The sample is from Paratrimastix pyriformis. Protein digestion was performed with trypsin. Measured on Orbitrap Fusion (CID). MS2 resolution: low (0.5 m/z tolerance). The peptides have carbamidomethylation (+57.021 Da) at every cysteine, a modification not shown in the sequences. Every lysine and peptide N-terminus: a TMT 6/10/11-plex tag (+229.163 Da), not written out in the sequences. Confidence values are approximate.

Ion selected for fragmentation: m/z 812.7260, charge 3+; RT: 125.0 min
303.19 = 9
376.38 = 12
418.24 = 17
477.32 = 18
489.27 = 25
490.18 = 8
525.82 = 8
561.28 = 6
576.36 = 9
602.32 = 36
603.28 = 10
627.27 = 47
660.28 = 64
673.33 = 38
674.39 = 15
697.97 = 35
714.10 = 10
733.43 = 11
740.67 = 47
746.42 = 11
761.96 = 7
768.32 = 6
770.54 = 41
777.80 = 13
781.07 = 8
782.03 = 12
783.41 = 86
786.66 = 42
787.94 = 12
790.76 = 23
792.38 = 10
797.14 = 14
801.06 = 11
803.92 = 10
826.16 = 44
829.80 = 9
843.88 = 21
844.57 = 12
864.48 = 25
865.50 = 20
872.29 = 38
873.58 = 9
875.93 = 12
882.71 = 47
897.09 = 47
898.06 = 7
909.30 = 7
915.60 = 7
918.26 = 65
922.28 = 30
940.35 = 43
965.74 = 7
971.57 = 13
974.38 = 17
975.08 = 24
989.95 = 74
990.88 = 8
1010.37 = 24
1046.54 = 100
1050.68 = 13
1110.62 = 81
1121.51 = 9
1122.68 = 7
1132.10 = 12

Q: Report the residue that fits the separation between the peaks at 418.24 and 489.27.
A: The gap equals 71.03 and corresponds to alanine (A), which has a residue mass of 71.04.

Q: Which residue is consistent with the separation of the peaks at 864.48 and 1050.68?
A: The spacing comes out at 186.20. That corresponds to tryptophan (W), residue mass 186.08.

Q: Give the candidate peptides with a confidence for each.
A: FEETQWADNDGGALALADGAR, probability 0.99

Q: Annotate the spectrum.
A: y(3) 303.19, y(4) 418.24, y(5) 489.27, y(6) 602.32, y(7) 673.33, y(11) 971.57, b(5) 864.48, b(6) 1050.68, b(6)²⁺ 525.82, b(7) 1121.51, b(7)²⁺ 561.28, b(10)²⁺ 733.43, b(11)²⁺ 761.96, b(13)²⁺ 826.16, b(14)²⁺ 882.71, b(15)²⁺ 918.26, b(16)²⁺ 974.38, y(11)-H2O²⁺ 477.32, b(14)-H2O²⁺ 873.58, y(8) or y(16)²⁺ 786.66, y(5) isotope 490.18, y(6) isotope 603.28, y(7) isotope 674.39